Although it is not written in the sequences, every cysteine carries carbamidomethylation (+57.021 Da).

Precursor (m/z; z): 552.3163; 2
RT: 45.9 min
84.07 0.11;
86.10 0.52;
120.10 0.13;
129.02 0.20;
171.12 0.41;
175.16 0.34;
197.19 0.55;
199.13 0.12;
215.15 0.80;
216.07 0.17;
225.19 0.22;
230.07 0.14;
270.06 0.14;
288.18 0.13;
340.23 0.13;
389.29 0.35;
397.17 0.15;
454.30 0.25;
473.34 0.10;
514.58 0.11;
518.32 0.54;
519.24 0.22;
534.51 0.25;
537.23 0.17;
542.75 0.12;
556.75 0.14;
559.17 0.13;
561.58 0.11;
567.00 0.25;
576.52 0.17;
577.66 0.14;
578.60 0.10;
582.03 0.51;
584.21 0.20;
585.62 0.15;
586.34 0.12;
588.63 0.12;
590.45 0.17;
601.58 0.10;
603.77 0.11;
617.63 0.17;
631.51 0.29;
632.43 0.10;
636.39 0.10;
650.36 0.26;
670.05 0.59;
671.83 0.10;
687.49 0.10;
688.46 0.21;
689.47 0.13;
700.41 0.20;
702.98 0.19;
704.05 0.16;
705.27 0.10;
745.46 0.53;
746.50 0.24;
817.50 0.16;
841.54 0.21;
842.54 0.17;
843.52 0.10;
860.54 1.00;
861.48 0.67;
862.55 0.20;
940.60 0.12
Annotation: 175.16 [y(1)], 537.23 [y(5)], 650.36 [y(6)], 171.12 [b(2)], 270.06 [b(3)], 454.30 [b(5)], 636.39 [b(7)-H2O], 86.10 [Imm-L/I]
Matches: {"VAVALLSGM[Oxidation]AR": "very strong"}
Mods: oxidation on M9; Monoisotopic mass: 1102.6169 Da; Matched intensity: 15%; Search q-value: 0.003; Protein match: Uncharacterized protein (TGME49_269290, S8GIN8); Location: 3607-3617

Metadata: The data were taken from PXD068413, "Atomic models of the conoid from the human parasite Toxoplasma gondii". The sample was sourced from Toxoplasma gondii. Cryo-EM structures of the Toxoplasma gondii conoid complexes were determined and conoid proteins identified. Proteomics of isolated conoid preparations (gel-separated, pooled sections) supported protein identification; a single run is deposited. The proteins had been digested by trypsin. For these measurements the instrument was Orbitrap Eclipse. Fragment masses are of low resolution, good to about 0.5 m/z.